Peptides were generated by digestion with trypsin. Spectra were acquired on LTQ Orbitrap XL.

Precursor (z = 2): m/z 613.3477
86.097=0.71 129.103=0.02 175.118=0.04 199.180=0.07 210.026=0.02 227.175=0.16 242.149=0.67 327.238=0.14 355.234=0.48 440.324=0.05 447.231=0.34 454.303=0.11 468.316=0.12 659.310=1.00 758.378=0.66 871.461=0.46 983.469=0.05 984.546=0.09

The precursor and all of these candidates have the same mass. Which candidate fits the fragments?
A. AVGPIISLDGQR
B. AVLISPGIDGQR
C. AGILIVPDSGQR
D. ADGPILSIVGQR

C, that is, AGILIVPDSGQR. Matched b and y ions per candidate: 1 for A, 1 for B, 9 for C and 1 for D.

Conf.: near certain, 99%
Peak annotations: {"y6": 659.310, "immonium L/I": 86.097, "b3": 242.149, "y7": 758.378, "b4": 355.234, "y8": 871.461, "y4": 447.231, "int IL": 227.175, "a4": 327.238, "b5": 468.316, "y9": 984.546, "int IL-CO": 199.180, "a5": 440.324, "y1": 175.118}